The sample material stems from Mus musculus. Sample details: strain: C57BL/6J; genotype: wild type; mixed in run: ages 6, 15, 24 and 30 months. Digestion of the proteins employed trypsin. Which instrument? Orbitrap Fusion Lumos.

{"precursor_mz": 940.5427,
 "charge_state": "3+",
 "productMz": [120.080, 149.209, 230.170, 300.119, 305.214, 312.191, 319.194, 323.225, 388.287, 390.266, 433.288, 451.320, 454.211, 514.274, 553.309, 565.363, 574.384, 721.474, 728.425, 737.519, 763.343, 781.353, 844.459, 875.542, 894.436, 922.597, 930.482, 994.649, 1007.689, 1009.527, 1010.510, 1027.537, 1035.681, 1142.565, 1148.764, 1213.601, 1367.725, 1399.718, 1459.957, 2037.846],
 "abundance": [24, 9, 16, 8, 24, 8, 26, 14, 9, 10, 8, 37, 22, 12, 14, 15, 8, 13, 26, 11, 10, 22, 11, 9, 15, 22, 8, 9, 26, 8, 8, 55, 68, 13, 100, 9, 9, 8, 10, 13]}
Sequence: (+304.21)-K(+304.21)QGLLPLTFADPSDYNK(+304.21)
Confidence in the match: 99%
Elemental formula: C111[13C]21H210N24[15N]6O36 | Theoretical neutral mass: 2818.6051 Da | Precursor mass error: +0.4 ppm | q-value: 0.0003 | Organism: Mus musculus | Observed mass: 2818.606 Da | Residues the ladder does not order: P6-T8, S13-D14
Annotated peaks:
| m/z | ion |
|---|---|
| 120.080 | imm F |
| 300.119 | internal DPS |
| 305.214 | tag ion |
| 312.191 | internal PLT |
| 433.288 | b(2)++ |
| 451.320 | y(1) |
| 514.274 | y(6)++ |
| 565.363 | y(2) |
| 721.474 | b(8)-H2O++ |
| 728.425 | y(3) |
| 737.519 | b(1) |
| 922.597 | b(3) |
| 930.482 | y(5) |
| 1007.689 | a(4) |
| 1009.527 | y(6)-H2O |
| 1010.510 | y(6)-NH3 |
| 1027.537 | y(6) |
| 1035.681 | b(4) |
| 1142.565 | y(7) |
| 1148.764 | b(5) |
| 1213.601 | y(8) |
| 1459.957 | b(8) |